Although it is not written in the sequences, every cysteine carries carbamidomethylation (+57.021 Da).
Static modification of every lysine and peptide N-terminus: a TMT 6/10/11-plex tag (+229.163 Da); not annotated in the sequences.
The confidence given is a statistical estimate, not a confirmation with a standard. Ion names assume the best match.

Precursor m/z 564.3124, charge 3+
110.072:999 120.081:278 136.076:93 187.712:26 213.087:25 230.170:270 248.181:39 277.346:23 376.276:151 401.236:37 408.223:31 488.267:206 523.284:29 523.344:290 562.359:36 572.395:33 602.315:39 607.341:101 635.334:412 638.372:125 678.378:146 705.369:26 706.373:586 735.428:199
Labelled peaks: 110.072 imm(H), 120.081 imm(F), 213.087 internal PD, 230.170 cleaved tag, 376.276 y1, 401.236 b2, 488.267 b3, 523.344 y2, 607.341 a4, 635.334 b4, 638.372 y3, 678.378 a5, 706.373 b5, 735.428 y4
Putative peptide: GNSFAHLPDFK [99%]
Molecular formula: C73[13C]8H121N17[15N]2O20; Theoretical neutral mass: 1689.9244 Da; Precursor error: -5.4 ppm; Bonds covered: 8 of 10; Precursor neutral mass: 1689.915 Da; Residues whose order the peaks leave open: G1-N2, H6-L7

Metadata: Taxon: Danio rerio. Experimental condition: material: liver; time: 21 days exposure. Proteins were digested with trypsin. The instrument was Q Exactive.